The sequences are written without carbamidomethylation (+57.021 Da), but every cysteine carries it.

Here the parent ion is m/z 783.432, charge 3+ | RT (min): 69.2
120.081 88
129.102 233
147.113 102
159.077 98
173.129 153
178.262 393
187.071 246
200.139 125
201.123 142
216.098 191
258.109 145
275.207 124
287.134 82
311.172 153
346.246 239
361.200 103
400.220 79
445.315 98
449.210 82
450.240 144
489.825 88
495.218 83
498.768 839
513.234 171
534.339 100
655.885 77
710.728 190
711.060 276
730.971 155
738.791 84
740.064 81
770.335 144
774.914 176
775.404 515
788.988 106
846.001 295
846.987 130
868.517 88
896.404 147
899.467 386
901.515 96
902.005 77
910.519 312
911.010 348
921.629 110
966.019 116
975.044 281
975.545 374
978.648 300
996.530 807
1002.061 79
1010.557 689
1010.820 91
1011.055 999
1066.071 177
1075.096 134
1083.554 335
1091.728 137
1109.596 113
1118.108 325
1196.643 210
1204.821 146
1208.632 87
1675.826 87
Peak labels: 147.113 is y1 +K; 275.207 is y2 +K; 346.246 is y3 +A; 445.315 is y4 +V; 921.629 is y8; 978.648 is y9 +G; 489.825 is y9^2; 1091.728 is y10 +L; 1204.821 is y11 +L; 730.971 is y13^2 +QQ; 846.001 is y15^2 +DD; 910.519 is y16^2 +E; 975.044 is y17^2 +E; 1010.557 is y18^2 +A; 1118.108 is y20^2 +SQ; 201.123 is b2 +IS; 400.220 is b4 +QA; 129.102 is y1-H2O; 901.515 is y16-H2O^2; 902.005 is y16-NH3^2; 1002.061 is y18-NH3^2; 1066.071 is y19-NH3^2; 1109.596 is y20-NH3^2; 311.172 is b3-H2O; 173.129 is a2; 287.134 is internal-SQA; 975.545 is y17^2 13C; 1011.055 is y18^2 13C
Rank 1: ISQAEEDDQQLLGHLLLVAKK
Match confidence: confident
Theoretical neutral mass: 2347.2747 Da
Intensity explained: 45%
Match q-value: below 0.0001
From protein: Adenosine 5'-monophosphoramidase HINT2 (Hint2, Q9D0S9)
Taxon: Mus musculus
Observed mass: 2347.274 Da
Probably co-isolated: DAAPASQEPSQALSPPAGLAEWR, 3+, precursor 783.72. Ions: 187.071 is b2; 258.109 is b3; 361.200 is y2; 513.234 is b6; 770.335 is b8; 996.530 is y9; 1083.554 is y10; 1196.643 is y11

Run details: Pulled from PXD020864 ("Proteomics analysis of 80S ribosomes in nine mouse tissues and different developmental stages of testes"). Sample organism: Mus musculus. The sample: material: kidney; time: adult; extract: 80S ribosome (monosome) proteins. Proteolysis: trypsin. Instrument used: Orbitrap Fusion Lumos. Fragmentation used: HCD.